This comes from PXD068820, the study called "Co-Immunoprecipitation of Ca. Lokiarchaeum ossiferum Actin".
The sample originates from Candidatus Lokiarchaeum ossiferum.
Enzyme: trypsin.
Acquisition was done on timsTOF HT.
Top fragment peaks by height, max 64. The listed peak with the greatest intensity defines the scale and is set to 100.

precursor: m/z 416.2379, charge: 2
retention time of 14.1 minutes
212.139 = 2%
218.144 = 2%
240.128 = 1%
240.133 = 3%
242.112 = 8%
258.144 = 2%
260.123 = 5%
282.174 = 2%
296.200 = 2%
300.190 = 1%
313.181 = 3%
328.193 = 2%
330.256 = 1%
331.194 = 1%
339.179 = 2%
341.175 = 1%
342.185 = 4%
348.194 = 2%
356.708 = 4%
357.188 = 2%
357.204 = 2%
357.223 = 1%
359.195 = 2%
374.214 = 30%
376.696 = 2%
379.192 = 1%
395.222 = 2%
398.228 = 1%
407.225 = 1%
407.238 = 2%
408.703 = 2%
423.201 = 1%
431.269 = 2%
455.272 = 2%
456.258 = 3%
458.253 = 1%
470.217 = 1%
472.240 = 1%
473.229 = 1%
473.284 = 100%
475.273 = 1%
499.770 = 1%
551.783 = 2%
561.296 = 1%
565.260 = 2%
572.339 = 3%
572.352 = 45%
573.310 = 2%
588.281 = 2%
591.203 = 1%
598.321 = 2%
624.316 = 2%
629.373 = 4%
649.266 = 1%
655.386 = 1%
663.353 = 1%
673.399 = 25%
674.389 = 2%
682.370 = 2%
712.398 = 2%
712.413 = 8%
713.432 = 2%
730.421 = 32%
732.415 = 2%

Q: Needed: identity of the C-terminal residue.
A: Arginine (R).

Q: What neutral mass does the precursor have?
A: In daltons, 830.461, from (m/z − 1.00728) × 2.

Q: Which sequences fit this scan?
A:
* TGTVVAQR | 0.99

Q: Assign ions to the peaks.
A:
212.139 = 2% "?"
218.144 = 2% "?"
240.128 = 1% "?"
240.133 = 3% "internal-GTV-H2O"
242.112 = 8% "b(3)-H2O+"
258.144 = 2% "internal-GTV"
260.123 = 5% "b(3)+"
282.174 = 2% "?"
296.200 = 2% "?"
300.190 = 1% "internal-TVV"
313.181 = 3% "?"
328.193 = 2% "?"
330.256 = 1% "?"
331.194 = 1% "?"
339.179 = 2% "?"
341.175 = 1% "?"
342.185 = 4% "?"
348.194 = 2% "?"
356.708 = 4% "y(7)-H2O++"
357.188 = 2% "y(3)-NH3+"
357.204 = 2% "y(7)-NH3++"
357.223 = 1% "?"
359.195 = 2% "b(4)+"
374.214 = 30% "y(3)+"
376.696 = 2% "?"
379.192 = 1% "?"
395.222 = 2% "?"
398.228 = 1% "?"
407.225 = 1% "?"
407.238 = 2% "?"
408.703 = 2% "?"
423.201 = 1% "?"
431.269 = 2% "?"
455.272 = 2% "y(4)-H2O+"
456.258 = 3% "y(4)-NH3+"
458.253 = 1% "?"
470.217 = 1% "?"
472.240 = 1% "?"
473.229 = 1% "?"
473.284 = 100% "y(4)+"
475.273 = 1% "?"
499.770 = 1% "?"
551.783 = 2% "?"
561.296 = 1% "?"
565.260 = 2% "?"
572.339 = 3% "?"
572.352 = 45% "y(5)+"
573.310 = 2% "?"
588.281 = 2% "?"
591.203 = 1% "?"
598.321 = 2% "?"
624.316 = 2% "?"
629.373 = 4% "?"
649.266 = 1% "?"
655.386 = 1% "y(6)-H2O+"
663.353 = 1% "?"
673.399 = 25% "y(6)+"
674.389 = 2% "?"
682.370 = 2% "?"
712.398 = 2% "?"
712.413 = 8% "y(7)-H2O+"
713.432 = 2% "?"
730.421 = 32% "y(7)+"
732.415 = 2% "?"

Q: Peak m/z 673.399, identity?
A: At m/z 673.399 the ion is y(6)+, which denotes the last 6 residues (TVVAQR), charge 1+.